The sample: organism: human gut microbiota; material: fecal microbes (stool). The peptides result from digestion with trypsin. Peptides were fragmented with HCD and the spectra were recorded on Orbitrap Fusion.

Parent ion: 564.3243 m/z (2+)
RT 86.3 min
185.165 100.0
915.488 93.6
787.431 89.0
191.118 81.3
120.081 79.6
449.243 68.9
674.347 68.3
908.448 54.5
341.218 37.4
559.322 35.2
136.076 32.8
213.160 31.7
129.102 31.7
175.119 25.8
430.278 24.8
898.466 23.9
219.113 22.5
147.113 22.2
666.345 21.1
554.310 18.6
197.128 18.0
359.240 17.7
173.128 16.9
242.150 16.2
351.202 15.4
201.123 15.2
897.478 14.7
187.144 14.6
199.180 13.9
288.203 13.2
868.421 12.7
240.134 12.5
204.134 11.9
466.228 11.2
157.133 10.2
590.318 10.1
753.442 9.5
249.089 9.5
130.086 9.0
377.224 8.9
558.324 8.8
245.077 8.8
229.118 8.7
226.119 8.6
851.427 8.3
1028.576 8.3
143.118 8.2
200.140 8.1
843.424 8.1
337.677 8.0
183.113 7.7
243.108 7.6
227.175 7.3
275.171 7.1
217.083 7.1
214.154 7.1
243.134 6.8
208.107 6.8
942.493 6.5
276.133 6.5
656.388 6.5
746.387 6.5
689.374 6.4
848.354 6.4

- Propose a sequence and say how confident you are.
  VIQIDEAALR
Certainty: confident

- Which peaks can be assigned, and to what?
  185.165  a2
915.488  y8
787.431  y7
449.243  y8-H2O++
674.347  y6
341.218  b3
559.322  y5
213.160  b2
175.119  y1
430.278  y4
898.466  y8-NH3
359.240  y3
242.150  int. IQ
201.123  int. ID-CO
897.478  y8-H2O
288.203  y2
245.077  int. DE
229.118  int. ID
1028.576  y9
337.677  y6++
217.083  int. DE-CO
214.154  int. IQ-CO